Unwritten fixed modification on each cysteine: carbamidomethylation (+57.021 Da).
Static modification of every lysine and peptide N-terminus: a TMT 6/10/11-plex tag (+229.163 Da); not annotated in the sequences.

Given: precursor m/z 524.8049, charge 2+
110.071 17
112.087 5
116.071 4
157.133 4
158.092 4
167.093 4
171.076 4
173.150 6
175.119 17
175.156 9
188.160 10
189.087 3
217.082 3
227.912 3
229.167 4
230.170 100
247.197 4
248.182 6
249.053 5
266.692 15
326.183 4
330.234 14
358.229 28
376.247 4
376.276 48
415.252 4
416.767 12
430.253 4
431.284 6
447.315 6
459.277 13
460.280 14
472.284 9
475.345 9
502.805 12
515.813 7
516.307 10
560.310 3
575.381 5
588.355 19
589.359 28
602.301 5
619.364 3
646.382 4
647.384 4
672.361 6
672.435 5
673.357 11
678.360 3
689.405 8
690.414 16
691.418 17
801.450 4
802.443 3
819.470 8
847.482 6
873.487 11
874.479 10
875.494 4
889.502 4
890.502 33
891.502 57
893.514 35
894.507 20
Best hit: IVM[+15.9949]TPSR (55%)
Observed mass: 1047.595 Da
Assignments:
175.119	y1+
589.359	b3+
690.414	b4+
874.479	b6+
158.092	y1-NH3+
112.087	imm(R-NH3)
230.170	tag ion

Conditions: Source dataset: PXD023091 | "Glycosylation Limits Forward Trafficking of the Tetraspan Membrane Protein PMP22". The sample was taken from Homo sapiens. Experimental condition: strain: HEK293; material: cell lysate; treatment: anti-myc co-immunoprecipitation (PMP22 bait); extract: anti-myc immunoprecipitate; method: TMT 6-plex, MudPIT LC-MS/MS. The proteins were cleaved with trypsin. Fragmentation | HCD.